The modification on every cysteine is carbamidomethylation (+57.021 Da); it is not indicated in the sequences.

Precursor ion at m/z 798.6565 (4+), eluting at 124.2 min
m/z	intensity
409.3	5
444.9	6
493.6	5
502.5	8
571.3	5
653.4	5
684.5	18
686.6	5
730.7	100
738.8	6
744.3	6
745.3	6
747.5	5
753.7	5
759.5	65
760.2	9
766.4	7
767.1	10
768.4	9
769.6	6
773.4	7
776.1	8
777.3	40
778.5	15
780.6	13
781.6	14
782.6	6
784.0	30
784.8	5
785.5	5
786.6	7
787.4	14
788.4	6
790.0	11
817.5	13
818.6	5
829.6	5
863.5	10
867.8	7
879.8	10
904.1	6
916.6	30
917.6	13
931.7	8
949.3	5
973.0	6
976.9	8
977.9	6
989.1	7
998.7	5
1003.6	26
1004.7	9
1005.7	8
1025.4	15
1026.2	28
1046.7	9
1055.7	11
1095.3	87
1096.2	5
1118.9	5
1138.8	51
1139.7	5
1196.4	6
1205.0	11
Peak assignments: 766.4 [y7] | 863.5 [y8] | 781.6 [y14++] | 867.8 [y16++] | 989.1 [y18++] | 1046.7 [y19++] | 1095.3 [y20++] | 730.7 [y20+++] | 1138.8 [y21++] | 759.5 [y21+++] | 817.5 [b6] | 409.3 [b6++] | 916.6 [b7] | 1003.6 [b8] | 787.4 [b13++] | 818.6 [b6 iso1] | 917.6 [b7 iso1] | 1004.7 [b8 iso1]
Ranked matches:
1. FRWITLVSPDDQDGTELLLEPNEHPAAK: very strong
PTMs: none
Share of listed intensity explained: 53%
Backbone bonds with an ion: 10 of 27
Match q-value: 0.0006
Order not fixed by the main ion series: F1-L6, D11-Q12, T15-E20, N22-K28

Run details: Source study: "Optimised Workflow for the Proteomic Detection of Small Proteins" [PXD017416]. Sample source (organism): Bacillus subtilis subsp. subtilis str. 168. Recorded for this sample: strain: 168 trp+; material: cells; extract: Lys-C digest; method: LTQ Orbitrap Elite, CID. Method used for fragmentation: CID. Expect fragment mass errors of up to 0.5 m/z.